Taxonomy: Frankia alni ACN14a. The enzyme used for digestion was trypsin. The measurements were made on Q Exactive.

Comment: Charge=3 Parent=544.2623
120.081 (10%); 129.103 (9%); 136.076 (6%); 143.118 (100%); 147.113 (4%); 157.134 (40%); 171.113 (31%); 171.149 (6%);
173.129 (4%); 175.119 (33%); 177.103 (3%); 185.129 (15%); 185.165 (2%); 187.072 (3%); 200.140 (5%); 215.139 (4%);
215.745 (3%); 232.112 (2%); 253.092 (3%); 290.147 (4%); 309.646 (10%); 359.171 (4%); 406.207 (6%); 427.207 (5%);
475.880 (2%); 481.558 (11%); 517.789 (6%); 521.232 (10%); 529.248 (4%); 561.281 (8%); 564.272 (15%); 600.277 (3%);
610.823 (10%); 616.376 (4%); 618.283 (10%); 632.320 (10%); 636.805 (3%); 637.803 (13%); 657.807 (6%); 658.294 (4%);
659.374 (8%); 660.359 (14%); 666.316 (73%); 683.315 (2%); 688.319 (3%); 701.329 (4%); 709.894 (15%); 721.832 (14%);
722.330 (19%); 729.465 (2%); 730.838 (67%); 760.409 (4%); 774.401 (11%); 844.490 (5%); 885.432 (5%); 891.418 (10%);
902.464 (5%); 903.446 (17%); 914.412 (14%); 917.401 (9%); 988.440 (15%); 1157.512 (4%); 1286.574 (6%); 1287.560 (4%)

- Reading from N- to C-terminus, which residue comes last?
  The residue is arginine (R).

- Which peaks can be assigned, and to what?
  175.119 = y(1) +R, 290.147 = y(2) +D, 427.207 = y(3) +H, 688.319 = y(5) +NF, 914.412 = y(7) +PE, 564.272 = y(9)++ +GR, 637.803 = y(10)++ +F, 666.316 = y(11)++ +G, 730.838 = y(12)++ +E, 171.113 = b(2) +GL, 657.807 = y(11)-NH3++, 721.832 = y(12)-H2O++, 722.330 = y(12)-NH3++, 143.118 = a(2), 187.072 = internal EG, 253.092 = internal HD, 120.081 = imm. F

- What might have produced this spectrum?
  {"GLEGFGRPENFHDR": "99%"}
Further peaks fit a co-eluting peptide: TVHDFTVDTPDGSSR [z=3] - 406.207 = y(4), 521.232 = y(5), 600.277 = b(5), 618.283 = y(6), 701.329 = b(6)